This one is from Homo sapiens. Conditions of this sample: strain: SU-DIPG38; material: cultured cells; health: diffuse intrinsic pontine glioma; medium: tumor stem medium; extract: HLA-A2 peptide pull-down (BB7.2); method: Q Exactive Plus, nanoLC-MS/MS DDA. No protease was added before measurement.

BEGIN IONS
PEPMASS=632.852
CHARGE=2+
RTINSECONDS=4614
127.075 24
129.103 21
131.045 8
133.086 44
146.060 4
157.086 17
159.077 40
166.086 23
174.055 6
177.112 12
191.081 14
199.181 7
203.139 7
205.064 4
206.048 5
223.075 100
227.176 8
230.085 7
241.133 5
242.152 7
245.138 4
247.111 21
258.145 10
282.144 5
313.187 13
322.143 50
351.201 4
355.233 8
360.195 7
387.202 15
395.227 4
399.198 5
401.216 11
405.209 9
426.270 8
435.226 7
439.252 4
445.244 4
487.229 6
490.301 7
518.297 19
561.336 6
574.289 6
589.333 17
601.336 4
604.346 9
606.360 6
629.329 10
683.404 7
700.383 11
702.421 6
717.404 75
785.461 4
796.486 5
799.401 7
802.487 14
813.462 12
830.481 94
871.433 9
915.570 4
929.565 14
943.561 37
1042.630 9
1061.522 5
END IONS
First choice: (ac)-AKYLAQIIVM(ox)G
Match probability: 99%
Formula: C58H97N13O16S; Theoretical neutral mass: 1263.6897 Da; Matched intensity: 64%; Cleavages seen: 8 of 10; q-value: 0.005; Neutral mass: 1263.689 Da; Order not shown by the fragments: A1-K2, M10-G11
What each peak is:
159.077,y2-64
199.181,int(II-28)
205.064,y2-18
223.075,y2
227.176,int(II)
242.152,b2
247.111,int(VM(ox))
258.145,y3-64
313.187,int(LAQ)
322.143,y3
355.233,int(QII)
360.195,int(IVM(ox))
387.202,b3-18
405.209,b3
426.270,int(LAQI)
435.226,y4
490.301,a4
518.297,b4
561.336,a5
589.333,b5
683.404,y7-64
717.404,b6
802.487,a7
813.462,b7-17
830.481,b7
915.570,a8
943.561,b8
1042.630,b9